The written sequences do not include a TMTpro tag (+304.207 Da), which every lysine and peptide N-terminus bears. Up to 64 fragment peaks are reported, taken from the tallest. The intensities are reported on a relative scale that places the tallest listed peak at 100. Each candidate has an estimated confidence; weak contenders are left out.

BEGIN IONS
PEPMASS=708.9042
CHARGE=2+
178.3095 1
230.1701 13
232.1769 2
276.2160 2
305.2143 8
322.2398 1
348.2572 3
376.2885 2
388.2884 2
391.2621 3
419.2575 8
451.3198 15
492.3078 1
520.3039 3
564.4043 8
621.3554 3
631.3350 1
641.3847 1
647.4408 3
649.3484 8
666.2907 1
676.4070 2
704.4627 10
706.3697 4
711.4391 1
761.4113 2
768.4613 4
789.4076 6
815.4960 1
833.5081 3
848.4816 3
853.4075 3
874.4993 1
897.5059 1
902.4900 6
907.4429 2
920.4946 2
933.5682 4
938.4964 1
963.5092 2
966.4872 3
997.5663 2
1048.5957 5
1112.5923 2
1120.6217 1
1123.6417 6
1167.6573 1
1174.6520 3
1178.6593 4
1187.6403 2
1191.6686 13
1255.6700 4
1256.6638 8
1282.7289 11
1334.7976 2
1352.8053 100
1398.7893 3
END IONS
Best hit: NTQ(deam)GM(ox)LK (0.99)
Calculated mass: 1415.7939 Da; Intensity explained: 33%; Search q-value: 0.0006; Protein match: Myosin-4 (Myh4, Q5SX39); Location: 1649-1655; Species: Mus musculus; Precursor neutral mass: 1415.794 Da; Order taken from the database: none
Assignments: whole tag = 305.2143; a1+ = 391.2621; b1+ = 419.2575; y1+ = 451.3198; a2+ = 492.3078; b2+ = 520.3039; y2+ = 564.4043; a3+ = 621.3554; b3-H2O+ = 631.3350; y3-CH4SO+ = 647.4408; b3+ = 649.3484; y4-CH4SO+ = 704.4627; b4+ = 706.3697; y3+ = 711.4391; y4+ = 768.4613; b5-CH4SO+ = 789.4076; y5-CH4SO+ = 833.5081; b5+ = 853.4075; y5+ = 897.5059; b6-CH4SO+ = 902.4900; a6+ = 938.4964; b6+ = 966.4872

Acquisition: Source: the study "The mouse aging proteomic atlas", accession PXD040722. Source species: Mus musculus. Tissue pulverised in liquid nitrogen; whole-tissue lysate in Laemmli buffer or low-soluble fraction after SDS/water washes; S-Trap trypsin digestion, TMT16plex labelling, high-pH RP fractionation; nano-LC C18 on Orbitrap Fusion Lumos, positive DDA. The sample: strain: C57BL/6J; genotype: wild type; mixed in run: ages 6, 15, 24 and 30 months. The protease here was trypsin. The experiment used Orbitrap Fusion Lumos as its mass spectrometer.